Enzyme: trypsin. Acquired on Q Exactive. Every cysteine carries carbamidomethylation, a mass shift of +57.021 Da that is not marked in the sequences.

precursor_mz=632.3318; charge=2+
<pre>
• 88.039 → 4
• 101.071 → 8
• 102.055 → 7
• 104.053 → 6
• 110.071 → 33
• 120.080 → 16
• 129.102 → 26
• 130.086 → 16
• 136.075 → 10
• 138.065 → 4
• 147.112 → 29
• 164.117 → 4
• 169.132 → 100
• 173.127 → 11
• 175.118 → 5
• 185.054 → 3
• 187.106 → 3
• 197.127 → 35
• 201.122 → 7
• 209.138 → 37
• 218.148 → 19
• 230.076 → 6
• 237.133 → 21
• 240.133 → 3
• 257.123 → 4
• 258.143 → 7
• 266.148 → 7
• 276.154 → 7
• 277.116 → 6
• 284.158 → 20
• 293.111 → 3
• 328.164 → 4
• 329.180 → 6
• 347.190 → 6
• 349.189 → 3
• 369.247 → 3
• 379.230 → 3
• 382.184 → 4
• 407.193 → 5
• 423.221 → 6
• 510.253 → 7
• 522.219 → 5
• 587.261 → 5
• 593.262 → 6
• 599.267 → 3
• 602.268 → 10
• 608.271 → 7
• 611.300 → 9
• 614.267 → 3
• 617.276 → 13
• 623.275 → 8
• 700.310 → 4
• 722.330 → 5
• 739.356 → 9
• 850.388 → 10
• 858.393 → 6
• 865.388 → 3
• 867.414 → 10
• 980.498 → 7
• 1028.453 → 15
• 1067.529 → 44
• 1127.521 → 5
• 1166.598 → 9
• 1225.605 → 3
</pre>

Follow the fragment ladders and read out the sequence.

With m/z 632.3318 and charge 2+, the precursor has a neutral mass of 1262.649 Da.

y series | from C-terminus | start H2O + H+ (19.018):
y1 147.112: +128.094 = K
y2 218.148: +71.036 = A
y3 347.190: +129.042 = E
y4 510.253: +163.063 = Y
y5 611.300: +101.047 = T
y6 739.356: +128.056 = Q
y7 867.414: +128.058 = Q
y8 980.498: +113.084 = L/I
y9 1067.529: +87.031 = S
y10 1166.598: +99.069 = V
Last y ion to whole peptide (MH+): 97.06 = P

The b ladder begins at 1.007 (a proton) and is read from the N-terminus:
b2 197.127: +196.120 = a mass that would fit P + V
b3 284.158: +87.031 = S

Spectrum assigned to PVSLQQTYEAK (calc. 1262.651 Da). The masses do not tell L from I, so that choice is not read from the ladders.

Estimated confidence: confident, 99%
Ion assignments: 101.071 (imm. Q), 102.055 (imm. E), 129.102 (y1-H2O), 130.086 (y1-NH3), 136.075 (imm. Y), 147.112 (y1), 169.132 (a2), 187.106 (internal VS), 197.127 (b2), 201.122 (y2-NH3), 218.148 (y2), 257.123 (internal QQ), 266.148 (b3-H2O), 284.158 (b3), 293.111 (internal YE), 329.180 (y3-H2O), 347.190 (y3), 379.230 (b4-H2O), 510.253 (y4), 522.219 (internal QTYE), 611.300 (y5), 722.330 (y6-NH3), 739.356 (y6), 850.388 (y7-NH3), 867.414 (y7), 980.498 (y8), 1067.529 (y9), 1166.598 (y10)